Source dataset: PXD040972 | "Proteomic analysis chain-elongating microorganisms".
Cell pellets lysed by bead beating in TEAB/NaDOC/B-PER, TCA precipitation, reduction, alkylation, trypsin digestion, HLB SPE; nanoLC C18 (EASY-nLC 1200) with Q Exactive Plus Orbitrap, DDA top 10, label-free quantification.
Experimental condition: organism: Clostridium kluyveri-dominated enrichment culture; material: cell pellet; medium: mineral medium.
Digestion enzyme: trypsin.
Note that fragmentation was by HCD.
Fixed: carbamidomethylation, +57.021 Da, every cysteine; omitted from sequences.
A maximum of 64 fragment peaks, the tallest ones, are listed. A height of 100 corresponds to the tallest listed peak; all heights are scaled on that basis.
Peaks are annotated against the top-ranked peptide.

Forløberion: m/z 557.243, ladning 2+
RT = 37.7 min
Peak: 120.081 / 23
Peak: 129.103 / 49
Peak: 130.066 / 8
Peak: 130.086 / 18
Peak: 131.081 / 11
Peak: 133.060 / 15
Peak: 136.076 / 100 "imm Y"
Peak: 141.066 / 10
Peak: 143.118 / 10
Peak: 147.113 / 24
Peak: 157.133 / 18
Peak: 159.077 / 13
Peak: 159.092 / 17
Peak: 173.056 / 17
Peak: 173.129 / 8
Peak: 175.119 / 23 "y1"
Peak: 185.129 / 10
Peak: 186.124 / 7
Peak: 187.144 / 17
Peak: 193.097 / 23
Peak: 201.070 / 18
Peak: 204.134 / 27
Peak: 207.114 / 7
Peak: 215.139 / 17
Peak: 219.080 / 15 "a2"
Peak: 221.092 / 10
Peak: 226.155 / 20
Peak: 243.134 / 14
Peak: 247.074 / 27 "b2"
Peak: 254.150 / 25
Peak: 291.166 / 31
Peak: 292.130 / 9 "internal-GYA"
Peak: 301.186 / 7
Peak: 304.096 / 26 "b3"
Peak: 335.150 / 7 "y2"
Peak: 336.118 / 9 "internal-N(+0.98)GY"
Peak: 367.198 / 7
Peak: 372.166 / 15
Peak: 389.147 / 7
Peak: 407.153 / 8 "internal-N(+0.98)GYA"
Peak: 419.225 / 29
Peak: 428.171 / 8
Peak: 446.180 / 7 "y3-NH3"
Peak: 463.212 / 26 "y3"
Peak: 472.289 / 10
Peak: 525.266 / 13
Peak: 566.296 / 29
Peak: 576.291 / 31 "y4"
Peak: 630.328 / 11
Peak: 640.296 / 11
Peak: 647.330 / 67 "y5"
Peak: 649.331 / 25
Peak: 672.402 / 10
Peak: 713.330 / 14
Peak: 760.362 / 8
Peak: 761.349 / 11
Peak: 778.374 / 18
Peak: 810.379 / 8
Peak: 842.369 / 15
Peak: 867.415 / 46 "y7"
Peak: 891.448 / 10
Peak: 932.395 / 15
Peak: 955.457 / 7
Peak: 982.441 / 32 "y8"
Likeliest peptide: MN(+0.98)GYAIQCR
Match probability: 99%
Modifications: deamidation on N2
Chemical formula: C45H72N14O15S2
Explained intensity: 36%
Cleavages seen: 8 of 8
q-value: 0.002
Neutral mass: 1112.471 Da